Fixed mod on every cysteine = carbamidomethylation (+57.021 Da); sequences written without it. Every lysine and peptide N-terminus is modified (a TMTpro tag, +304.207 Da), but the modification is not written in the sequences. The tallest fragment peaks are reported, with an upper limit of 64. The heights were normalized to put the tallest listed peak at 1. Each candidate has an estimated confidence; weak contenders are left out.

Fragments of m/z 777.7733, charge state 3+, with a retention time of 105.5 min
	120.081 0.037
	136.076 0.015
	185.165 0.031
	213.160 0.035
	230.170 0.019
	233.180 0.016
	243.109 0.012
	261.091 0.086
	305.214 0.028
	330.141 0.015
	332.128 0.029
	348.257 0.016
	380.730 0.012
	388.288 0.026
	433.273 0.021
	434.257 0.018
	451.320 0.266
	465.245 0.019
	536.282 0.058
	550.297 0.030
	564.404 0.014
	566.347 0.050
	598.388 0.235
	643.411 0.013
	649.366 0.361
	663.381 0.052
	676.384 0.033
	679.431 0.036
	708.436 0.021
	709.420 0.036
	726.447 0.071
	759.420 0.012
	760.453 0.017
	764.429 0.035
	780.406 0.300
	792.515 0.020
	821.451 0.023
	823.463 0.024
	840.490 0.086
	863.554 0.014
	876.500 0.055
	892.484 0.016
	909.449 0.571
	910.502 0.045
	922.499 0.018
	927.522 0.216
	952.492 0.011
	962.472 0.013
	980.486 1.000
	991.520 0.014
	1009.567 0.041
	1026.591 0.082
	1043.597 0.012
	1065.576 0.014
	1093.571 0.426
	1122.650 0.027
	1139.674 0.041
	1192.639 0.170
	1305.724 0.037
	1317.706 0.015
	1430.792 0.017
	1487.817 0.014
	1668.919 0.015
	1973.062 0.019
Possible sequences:
1. CALMEALVLVSNQFK, firm, 99%
Modified residues: only the fixed ones
Measured neutral mass: 2330.298 Da
Stretches of unproven order: none
Matched peaks: b6 at 980.486 | b5 at 909.449 | b7 at 1093.571 | b3 at 649.366 | b4 at 780.406 | y1 at 451.320 | y2 at 598.388 | y5 at 927.522 | b8 at 1192.639 | y4 at 840.490 | int. ME at 261.091 | y6 at 1026.591 | y3 at 726.447 | b2 at 536.282 | y5-NH3 at 910.502 | y6-NH3 at 1009.567 | y7 at 1139.674 | immonium F at 120.081 | b9 at 1305.724 | y3-NH3 at 709.420 | int. LV at 213.160 | int. LV-CO at 185.165 | int. MEA at 332.128 | cleaved tag at 305.214 | y7-NH3 at 1122.650 | y4-NH3 at 823.463 | y3-H2O at 708.436 | b1 at 465.245 | int. SNQ at 330.141 | a7 at 1065.576 | b6-H2O at 962.472 | int. NQ at 243.109 | a6 at 952.492

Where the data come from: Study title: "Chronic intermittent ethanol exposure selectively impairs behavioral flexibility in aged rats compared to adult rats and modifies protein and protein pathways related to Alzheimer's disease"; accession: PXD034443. Taxonomy: Rattus norvegicus. The sample: material: hippocampus; time: aged (70 weeks old at start); tmt mix: ethanol gavage and water gavage rats; fraction: 17. The digestion used trypsin. Note that the instrument was Q Exactive HF.